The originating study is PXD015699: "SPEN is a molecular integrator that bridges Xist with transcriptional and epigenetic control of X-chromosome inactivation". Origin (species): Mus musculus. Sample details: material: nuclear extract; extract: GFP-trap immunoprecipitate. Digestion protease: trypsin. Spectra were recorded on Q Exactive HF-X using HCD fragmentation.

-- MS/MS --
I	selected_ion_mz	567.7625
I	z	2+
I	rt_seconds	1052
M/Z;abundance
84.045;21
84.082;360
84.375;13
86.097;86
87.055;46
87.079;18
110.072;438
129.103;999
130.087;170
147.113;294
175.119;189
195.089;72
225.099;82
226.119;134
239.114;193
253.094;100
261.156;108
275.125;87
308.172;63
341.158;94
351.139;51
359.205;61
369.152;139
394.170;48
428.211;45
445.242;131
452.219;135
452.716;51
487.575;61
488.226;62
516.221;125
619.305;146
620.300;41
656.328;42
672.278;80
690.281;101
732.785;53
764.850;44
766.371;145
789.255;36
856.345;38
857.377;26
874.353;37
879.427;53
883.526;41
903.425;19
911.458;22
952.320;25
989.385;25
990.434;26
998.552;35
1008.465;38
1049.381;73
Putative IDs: {"SGSHFSSPSNK": "firm"}
Modified residues: none
Elemental formula: C47H71N15O18
Calculated monoisotopic mass: 1133.5102 Da
Mass error: +0.3 ppm
Bond coverage: 7 of 10
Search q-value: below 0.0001
Protein match: Histone-lysine N-methyltransferase SETD2 (Setd2, E9Q5F9)
Precursor neutral mass: 1133.510 Da
Labelled peaks:
| m/z | ion |
|---|---|
| 147.113 | y1 |
| 261.156 | y2 |
| 445.242 | y4 |
| 619.305 | y6 |
| 766.371 | y7 |
| 903.425 | y8 |
| 452.219 | y8 2+ |
| 369.152 | b4 |
| 516.221 | b5 |
| 690.281 | b7 |
| 394.170 | b8 2+ |
| 129.103 | y1-H2O |
| 130.087 | y1-NH3 |
| 428.211 | y4-NH3 |
| 351.139 | b4-H2O |
| 672.278 | b7-H2O |
| 341.158 | a4 |
| 488.226 | a5 |
| 225.099 | int(SH) |
| 84.082 | immonium K-NH3 |
| 87.055 | immonium N |
| 110.072 | immonium H |